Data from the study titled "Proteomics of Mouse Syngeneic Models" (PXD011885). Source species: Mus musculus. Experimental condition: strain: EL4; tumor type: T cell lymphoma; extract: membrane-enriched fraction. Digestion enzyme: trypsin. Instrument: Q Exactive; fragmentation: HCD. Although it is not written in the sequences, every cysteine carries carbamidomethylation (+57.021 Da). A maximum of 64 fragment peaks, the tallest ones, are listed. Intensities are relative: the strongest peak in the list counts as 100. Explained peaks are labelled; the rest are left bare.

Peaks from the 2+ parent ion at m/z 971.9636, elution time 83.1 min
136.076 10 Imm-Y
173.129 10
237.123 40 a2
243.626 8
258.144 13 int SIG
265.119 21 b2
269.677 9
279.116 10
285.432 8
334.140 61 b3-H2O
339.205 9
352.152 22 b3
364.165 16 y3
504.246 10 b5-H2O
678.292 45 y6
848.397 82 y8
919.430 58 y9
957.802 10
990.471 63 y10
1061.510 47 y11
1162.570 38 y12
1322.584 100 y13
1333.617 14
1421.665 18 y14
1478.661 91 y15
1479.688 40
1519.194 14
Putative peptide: TYSIGVCTAAAGLGQEGCK (prob. 99%)
Mods: only the fixed ones | Molecular formula: C80H131N23O29S2 | Monoisotopic mass: 1941.8924 Da | Mass error: +10.4 ppm | Explained intensity: 85% | Protein: Cation-independent mannose-6-phosphate receptor (Igf2r, Q07113) | Precursor neutral mass: 1941.913 Da | Residues the ladder does not order: T1-Y2, G12-L13, G14-E16, G17-K19